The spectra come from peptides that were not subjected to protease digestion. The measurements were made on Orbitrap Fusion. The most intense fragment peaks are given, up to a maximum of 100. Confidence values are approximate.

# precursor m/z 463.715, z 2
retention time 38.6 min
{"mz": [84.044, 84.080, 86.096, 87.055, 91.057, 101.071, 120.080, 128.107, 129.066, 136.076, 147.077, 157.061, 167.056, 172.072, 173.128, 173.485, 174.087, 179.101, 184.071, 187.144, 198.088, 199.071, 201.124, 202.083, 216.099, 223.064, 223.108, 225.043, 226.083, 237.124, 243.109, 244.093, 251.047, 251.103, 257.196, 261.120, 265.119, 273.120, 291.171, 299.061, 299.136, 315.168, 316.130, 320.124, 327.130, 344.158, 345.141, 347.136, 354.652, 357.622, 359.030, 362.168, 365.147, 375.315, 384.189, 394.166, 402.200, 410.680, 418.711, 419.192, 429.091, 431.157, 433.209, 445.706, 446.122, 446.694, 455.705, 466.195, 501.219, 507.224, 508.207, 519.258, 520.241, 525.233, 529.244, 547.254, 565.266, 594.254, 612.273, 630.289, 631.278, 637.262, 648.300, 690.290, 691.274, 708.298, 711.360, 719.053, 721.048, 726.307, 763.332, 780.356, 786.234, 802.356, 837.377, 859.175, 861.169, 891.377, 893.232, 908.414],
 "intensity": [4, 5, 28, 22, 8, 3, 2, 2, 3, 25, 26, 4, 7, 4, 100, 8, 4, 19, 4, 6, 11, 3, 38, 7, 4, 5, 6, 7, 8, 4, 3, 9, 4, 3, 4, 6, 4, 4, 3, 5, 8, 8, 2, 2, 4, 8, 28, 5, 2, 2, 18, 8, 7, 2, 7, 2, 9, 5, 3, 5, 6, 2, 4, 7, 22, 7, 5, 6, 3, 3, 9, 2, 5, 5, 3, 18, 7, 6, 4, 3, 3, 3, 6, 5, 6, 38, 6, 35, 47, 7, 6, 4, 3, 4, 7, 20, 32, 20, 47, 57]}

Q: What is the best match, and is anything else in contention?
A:
- SLNSYTNGA: very strong

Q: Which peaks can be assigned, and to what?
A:
173.128	a2
201.124	b2
708.298	y7-18
86.096	immonium L/I
345.141	y4-17
147.077	y2
136.076	immonium Y
87.055	immonium N
547.254	b5-18
198.088	int. TN-18
244.093	y3-17
402.200	b4
508.207	y5-17
344.158	y4-18
362.168	y4
315.168	b3
384.189	b4-18
726.307	y7
837.377	b8
202.083	int. NS
565.266	b5
365.147	int. NSY
763.332	b7-17
261.120	y3
223.108	int. SY-28
594.254	y6-18
648.300	b6-18
466.195	int. NSYT
525.233	y5
347.136	int. NSY-18
273.120	int. TNG
184.071	int. NS-18
172.072	int. NG
265.119	int. YT
174.087	int. NS-28
237.124	int. YT-28
216.099	int. TN
780.356	b7
251.103	int. SY
129.066	y2-18
507.224	y5-18
243.109	y3-18

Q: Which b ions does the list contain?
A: b2, b3, b4, b5, b7 and b8.

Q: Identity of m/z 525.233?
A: m/z 525.233 is labelled y5, which refers to the last 5 residues (YTNGA), charge 1+.

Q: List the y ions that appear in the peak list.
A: y2, y3, y4, y5 and y7.

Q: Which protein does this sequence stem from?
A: BAG family molecular chaperone regulator 4 (BAG4, O95429), residues 127 to 135.